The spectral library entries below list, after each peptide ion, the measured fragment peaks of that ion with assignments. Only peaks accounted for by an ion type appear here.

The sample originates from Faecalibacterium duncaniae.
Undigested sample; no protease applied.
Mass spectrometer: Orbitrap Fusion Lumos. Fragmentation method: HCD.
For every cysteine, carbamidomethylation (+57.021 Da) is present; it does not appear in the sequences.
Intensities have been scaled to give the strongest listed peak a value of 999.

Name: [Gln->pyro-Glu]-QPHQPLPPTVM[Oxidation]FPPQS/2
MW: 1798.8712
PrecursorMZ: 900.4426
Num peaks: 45
120.08 42 immonium F
195.11 54 internal PP
216.10 33 y2-H2O
217.08 34 y2-NH3
217.13 33 internal FP-CO
226.12 88 internal QP
234.11 26 y2
245.13 46 internal FP
266.13 26 internal HQ
313.15 23 y3-H2O
314.14 20 y3-NH3
323.17 135 internal PPQ
331.16 210 y3
346.15 46 b3
363.18 44 internal PHQ
395.23 26 internal PPTV
410.20 53 y4-H2O
411.19 19 y4-NH3
428.22 999 y4
446.22 43 a4
470.24 19 internal FPPQ
474.21 320 b4
476.26 24 internal HQPL
530.78 66 b10-H2O(2+)
542.27 128 internal PPTVM[Oxidation]
571.26 81 b5
575.28 70 y5
604.30 34 b11-H2O(2+)
613.31 29 b11(2+)
656.35 152 a6
684.35 622 b6
689.34 169 internal PPTVM[Oxidation]F
781.40 34 b7
961.49 56 b9-H2O
979.50 34 b9
1050.58 22 a10
1052.54 57 y10-CH4SO
1060.56 33 b10-H2O
1078.57 78 b10
1116.54 168 y10
1161.61 44 b11-CH4SO
1225.61 173 b11
1308.68 76 y12-H2O
1344.68 104 a12
1372.68 314 b12
Match probability: 0.99

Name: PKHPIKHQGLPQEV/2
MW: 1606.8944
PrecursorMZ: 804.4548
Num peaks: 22
110.07 171 immonium H
226.12 386 internal PQ
226.16 532 b2
229.12 75 y2-H2O
345.20 321 b3-H2O
355.16 279 internal PQE
363.22 428 b3
455.21 162 y4-NH3
472.24 940 y4
573.35 116 b5
617.37 110 b11(2+)
691.88 252 y12(2+)
701.45 109 b6
745.92 198 b13(2+)
795.45 165 p-H2O(2+)
820.49 96 b7-H2O
907.46 130 y8
966.57 111 b8
1108.68 203 a10
1136.67 983 b10
1245.70 999 y11
1382.76 132 y12
Match probability: 0.99

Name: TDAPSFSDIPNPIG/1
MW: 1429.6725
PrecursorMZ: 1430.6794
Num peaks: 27
120.08 38 immonium F
189.12 30 y2
217.08 36 b2
286.18 999 y3
288.12 78 b3
309.16 150 internal PNP
314.15 94 internal PSF-H2O
325.19 61 internal IPN
332.16 76 internal PSF
350.14 50 internal FSD
385.17 33 b4
400.22 81 y4
419.19 108 internal PSFS
422.24 176 internal IPNP
437.17 30 internal SFSD
472.21 33 b5
497.27 535 y5
534.22 868 internal PSFSD
610.36 73 y6
619.27 47 b6
647.31 182 internal PSFSDI
706.31 41 b7
803.32 118 b8-H2O
821.33 237 b8
906.42 94 a9
916.41 142 b9-H2O
934.42 206 b9
Match probability: 0.99